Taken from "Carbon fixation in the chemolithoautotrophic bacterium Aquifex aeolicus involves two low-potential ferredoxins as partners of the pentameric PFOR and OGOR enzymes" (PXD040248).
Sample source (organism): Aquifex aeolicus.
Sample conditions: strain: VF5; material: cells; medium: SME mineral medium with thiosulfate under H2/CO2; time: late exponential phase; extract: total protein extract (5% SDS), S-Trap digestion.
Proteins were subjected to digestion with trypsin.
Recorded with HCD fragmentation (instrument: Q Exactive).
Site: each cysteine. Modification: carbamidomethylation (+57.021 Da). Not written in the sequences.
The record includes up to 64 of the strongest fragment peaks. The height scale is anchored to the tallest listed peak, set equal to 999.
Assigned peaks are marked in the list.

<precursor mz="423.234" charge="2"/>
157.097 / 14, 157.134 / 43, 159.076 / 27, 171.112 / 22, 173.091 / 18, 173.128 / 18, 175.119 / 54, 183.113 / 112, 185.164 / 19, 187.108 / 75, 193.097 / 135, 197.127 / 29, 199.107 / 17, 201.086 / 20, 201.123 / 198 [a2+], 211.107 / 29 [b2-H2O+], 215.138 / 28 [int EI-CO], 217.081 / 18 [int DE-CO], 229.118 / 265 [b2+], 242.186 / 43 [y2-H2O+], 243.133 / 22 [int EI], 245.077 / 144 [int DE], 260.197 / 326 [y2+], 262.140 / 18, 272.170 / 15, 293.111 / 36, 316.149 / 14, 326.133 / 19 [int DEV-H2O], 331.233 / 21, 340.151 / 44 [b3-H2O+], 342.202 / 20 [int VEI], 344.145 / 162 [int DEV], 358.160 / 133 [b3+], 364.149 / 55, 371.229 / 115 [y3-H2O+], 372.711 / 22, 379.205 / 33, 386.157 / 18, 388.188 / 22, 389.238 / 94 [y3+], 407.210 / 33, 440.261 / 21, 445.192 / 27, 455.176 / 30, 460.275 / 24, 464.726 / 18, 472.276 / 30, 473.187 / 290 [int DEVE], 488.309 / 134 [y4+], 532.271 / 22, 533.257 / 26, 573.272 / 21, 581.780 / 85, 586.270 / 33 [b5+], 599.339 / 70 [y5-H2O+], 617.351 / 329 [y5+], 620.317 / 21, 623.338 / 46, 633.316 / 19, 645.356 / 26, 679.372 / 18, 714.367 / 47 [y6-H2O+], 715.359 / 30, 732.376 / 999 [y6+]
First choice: IDEVEIK
Confidence in the match: confident
Modifications: none
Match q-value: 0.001
Protein: Uncharacterized protein aq_142 (aq_142, O66537)
Neutral mass: 844.453 Da
Stretches of unproven order: I6-K7